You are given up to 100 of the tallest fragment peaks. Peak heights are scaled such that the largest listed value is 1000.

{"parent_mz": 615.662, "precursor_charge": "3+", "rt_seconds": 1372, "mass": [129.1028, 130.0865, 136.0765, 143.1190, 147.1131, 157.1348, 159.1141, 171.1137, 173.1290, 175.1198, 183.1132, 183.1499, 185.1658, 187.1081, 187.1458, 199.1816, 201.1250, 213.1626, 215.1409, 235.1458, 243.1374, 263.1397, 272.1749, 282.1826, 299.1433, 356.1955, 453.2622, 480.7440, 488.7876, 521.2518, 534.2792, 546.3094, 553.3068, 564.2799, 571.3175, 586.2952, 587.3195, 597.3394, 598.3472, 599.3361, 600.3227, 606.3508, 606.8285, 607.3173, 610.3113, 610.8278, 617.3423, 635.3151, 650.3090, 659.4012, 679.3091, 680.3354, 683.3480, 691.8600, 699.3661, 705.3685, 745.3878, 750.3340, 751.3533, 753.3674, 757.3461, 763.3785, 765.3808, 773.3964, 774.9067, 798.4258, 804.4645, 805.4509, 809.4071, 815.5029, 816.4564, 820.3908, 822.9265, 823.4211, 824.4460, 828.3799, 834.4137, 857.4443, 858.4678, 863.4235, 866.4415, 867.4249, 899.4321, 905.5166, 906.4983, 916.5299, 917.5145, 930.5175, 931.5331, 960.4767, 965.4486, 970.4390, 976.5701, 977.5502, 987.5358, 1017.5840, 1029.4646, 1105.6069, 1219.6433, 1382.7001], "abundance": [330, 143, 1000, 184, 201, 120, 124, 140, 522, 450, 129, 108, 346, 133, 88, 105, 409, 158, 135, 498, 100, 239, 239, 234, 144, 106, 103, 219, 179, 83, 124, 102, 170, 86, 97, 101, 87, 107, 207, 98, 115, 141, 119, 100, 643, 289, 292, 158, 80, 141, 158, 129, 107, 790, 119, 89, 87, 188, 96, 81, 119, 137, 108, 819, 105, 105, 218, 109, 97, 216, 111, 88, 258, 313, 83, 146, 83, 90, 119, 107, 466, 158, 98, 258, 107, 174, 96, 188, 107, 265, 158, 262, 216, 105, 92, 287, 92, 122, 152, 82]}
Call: ISVYYNEATGGK[Dimethyl]YVPR, probable
PTMs: dimethylation on K12
Molecular formula: C85H129N21O25
Backbone bonds with an ion: 11 of 15
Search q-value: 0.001
Source protein: Tubulin beta chain (TUBB, P07437)
Position in protein: 47-62
Protein's organism: Homo sapiens
Residues whose order the peaks leave open: G10-V14
Fragment annotation: 175.12 -> y1; 272.17 -> y2; 804.46 -> y7; 905.52 -> y8; 453.26 -> y8++; 976.57 -> y9; 488.79 -> y9++; 1105.61 -> y10; 553.31 -> y10++; 1219.64 -> y11; 1382.70 -> y12; 691.86 -> y12++; 773.40 -> y13++; 822.93 -> y14++; 866.44 -> y15++; 201.13 -> b2; 683.35 -> y12-NH3++; 857.44 -> y15-H2O++; 183.11 -> b2-H2O; 282.18 -> b3-H2O; 173.13 -> a2; 136.08 -> imm. Y; 823.42 -> y14++ 13C

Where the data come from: The origin of the sample is Homo sapiens. Recorded for this sample: material: kidney biopsy, formalin-fixed paraffin-embedded; clinical group: focal segmental glomerulosclerosis (children). The protease used was trypsin. Which instrument and fragmentation? Q Exactive HF and HCD.